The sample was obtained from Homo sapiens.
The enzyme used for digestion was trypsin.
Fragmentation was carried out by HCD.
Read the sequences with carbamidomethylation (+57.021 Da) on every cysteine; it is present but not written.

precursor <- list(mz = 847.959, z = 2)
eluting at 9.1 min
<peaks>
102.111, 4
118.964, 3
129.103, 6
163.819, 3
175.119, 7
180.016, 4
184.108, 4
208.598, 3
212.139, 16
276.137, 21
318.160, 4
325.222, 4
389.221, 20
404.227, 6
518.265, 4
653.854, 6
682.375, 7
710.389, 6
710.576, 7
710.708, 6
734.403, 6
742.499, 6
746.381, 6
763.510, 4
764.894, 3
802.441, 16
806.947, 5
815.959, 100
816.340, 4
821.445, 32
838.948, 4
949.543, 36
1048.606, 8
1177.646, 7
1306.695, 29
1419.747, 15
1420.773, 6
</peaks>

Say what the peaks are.
815.959,p-CH4SO²⁺
949.543,y8
821.445,y7
1306.695,y11
276.137,b2
389.221,b3
212.139,b2-CH4SO
1048.606,y9
1177.646,y10
175.119,y1
682.375,b6-CH4SO
404.227,y3
710.389,y12²⁺
746.381,b6
653.854,y11²⁺
734.403,y6
838.948,p-H2O²⁺
518.265,b4
325.222,b3-CH4SO

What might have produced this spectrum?
#1 M(+15.99)KIEEVKSTTKTQR | 99%

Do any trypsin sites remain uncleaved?
3, located after K2, K7 and K11.

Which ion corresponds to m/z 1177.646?
For m/z 1177.646, the assignment is y10: the last 10 residues (EVKSTTKTQR), charge 1+.

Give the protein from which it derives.
RuvB-like 1 (RUVBL1, Q9Y265), residues 1 to 14.

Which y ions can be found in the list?
y1, y3, y6, y7, y8, y9, y10, y11 and y12.